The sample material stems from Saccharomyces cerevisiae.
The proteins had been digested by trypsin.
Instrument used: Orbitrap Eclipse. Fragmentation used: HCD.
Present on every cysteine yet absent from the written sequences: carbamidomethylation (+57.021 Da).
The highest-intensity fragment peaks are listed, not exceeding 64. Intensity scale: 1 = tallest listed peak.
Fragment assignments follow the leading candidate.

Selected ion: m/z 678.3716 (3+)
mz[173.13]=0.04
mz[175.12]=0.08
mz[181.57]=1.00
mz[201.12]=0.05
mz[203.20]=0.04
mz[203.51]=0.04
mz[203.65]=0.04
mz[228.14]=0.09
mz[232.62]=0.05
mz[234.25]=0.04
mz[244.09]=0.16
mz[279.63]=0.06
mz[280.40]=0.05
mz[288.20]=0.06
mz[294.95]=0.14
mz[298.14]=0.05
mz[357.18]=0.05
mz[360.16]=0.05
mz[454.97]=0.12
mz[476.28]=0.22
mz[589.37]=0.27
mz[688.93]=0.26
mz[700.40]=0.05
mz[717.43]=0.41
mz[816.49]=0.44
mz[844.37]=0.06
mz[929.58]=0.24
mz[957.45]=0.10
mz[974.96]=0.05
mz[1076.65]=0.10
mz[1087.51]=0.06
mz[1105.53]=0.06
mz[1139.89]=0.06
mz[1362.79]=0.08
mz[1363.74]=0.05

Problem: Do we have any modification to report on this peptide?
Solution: No, none.

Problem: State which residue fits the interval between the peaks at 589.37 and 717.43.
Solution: It works out to 128.06, which fits glutamine (Q) (residue mass 128.06).

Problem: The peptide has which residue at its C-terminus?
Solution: Arginine (R).

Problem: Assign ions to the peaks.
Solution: 173.13 int(SI-CO), 175.12 y1, 201.12 int(SI), 228.14 int(VQ), 244.09 b2, 288.20 y2, 357.18 b3, 476.28 y4, 589.37 y5, 700.40 y6-NH3, 717.43 y6, 816.49 y7, 844.37 b8, 929.58 y8, 957.45 b9, 1076.65 y9, 1087.51 b10-NH3

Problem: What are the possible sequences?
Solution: DQLDSIGDLFIVQLSTIR
Match probability: 0.99

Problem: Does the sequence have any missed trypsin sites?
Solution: No missed cleavages.

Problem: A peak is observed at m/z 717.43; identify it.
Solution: m/z: 717.43 | Ion: y6 | Description: the last 6 residues (QLSTIR), charge 1+

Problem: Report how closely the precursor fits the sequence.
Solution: Error +4.4 ppm vs. calculated m/z 678.3686.